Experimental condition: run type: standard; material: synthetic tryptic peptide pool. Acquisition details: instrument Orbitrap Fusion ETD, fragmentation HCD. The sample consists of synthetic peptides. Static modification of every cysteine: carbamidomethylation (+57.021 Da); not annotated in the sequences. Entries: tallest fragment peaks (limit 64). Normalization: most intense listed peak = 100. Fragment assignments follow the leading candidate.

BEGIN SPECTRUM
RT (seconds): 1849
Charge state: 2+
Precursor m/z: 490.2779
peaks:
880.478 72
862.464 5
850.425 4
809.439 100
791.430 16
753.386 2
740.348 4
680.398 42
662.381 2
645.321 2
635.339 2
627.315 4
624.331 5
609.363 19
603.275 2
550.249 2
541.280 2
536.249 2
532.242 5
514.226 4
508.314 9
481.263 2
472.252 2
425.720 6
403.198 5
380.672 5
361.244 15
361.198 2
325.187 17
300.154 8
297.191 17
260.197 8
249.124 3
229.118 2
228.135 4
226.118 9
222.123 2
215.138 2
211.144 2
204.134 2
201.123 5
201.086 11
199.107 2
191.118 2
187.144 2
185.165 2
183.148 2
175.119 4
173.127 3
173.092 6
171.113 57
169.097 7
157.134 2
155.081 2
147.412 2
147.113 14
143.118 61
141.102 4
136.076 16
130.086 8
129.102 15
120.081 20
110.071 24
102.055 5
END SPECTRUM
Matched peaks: y1 +K 147.113, y2 +L 260.197, y3 +T 361.244, y4 +F 508.314, y5 +T 609.363, y6 +A 680.398, y7 +E 809.439, y8 +A 880.478, b2 +VA 171.113, b3 +E 300.154, y1-H2O 129.102, y1-NH3 130.086, y6-H2O 662.381, y7-H2O 791.430, y8-H2O 862.464, a2 143.118, int AT-H2O 155.081, int AT 173.092, int TL-CO 187.144, int AE 201.086, int TL 215.138, int TF 249.124, imm(E) 102.055, imm(F) 120.081
Sequence: VAEATFTLK
Est. probability: 99%
Competing matches: none
Calculated monoisotopic mass: 978.5386 Da; Precursor mass error: +2.7 ppm; Matched intensity: 73%; Bond coverage: 8 of 8; Specificity: one end was not made by the enzyme